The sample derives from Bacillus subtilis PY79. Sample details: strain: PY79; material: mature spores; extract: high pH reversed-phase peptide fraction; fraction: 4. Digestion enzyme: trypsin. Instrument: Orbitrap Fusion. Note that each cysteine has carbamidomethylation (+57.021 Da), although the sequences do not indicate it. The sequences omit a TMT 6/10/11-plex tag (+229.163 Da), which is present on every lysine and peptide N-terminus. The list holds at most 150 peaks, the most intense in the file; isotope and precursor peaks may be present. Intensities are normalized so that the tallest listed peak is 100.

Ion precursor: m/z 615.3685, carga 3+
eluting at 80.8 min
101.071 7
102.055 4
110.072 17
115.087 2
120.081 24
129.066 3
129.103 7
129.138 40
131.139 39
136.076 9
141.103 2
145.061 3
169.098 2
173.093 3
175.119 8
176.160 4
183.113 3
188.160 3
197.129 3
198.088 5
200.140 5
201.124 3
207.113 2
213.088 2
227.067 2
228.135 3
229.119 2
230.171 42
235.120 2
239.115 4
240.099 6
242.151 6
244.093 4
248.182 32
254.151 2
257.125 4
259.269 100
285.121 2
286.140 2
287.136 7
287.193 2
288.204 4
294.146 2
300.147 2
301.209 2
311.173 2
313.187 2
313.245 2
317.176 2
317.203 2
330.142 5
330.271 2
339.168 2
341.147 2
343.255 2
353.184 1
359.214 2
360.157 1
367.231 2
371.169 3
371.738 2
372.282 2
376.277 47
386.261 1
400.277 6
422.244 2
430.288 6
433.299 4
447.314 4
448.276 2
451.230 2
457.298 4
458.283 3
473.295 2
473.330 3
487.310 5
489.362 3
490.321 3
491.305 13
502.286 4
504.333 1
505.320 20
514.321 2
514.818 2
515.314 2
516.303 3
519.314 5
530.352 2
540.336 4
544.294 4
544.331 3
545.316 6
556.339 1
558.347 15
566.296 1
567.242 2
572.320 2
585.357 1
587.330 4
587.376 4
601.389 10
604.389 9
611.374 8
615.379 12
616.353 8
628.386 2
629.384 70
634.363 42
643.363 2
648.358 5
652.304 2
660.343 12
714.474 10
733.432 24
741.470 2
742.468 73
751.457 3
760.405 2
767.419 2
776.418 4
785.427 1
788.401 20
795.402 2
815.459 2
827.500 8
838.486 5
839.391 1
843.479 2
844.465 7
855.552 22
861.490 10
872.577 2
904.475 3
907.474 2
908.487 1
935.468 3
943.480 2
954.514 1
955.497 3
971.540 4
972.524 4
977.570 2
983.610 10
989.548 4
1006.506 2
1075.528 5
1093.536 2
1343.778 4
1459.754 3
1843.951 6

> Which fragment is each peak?
101.071 imm. Q
102.055 imm. E
129.138 reporter
131.139 reporter
173.093 internal-TA
200.140 internal-QV-CO
201.124 internal-VE-CO
228.135 internal-QV
229.119 internal-VE
230.171 intact tag
242.151 internal-LQ
257.125 internal-QQ
287.193 b1
372.282 a2
376.277 y1
400.277 b2
422.244 y5-H2O++
457.298 b3
487.310 y2-H2O
505.320 y2
530.352 a4
540.336 b4-H2O
558.347 b4
601.389 a5
611.374 b5-H2O
616.353 y3-H2O
629.384 b5
634.363 y3
714.474 a6
733.432 y4
742.468 b6
843.479 y5-H2O
844.465 y5-NH3
855.552 b7
861.490 y5
971.540 y6-H2O
972.524 y6-NH3
983.610 b8
989.548 y6

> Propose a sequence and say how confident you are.
GIGTALLQQVEEK (prob. 0.98)

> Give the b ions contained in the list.
b1, b2, b3, b4, b5, b6, b7 and b8.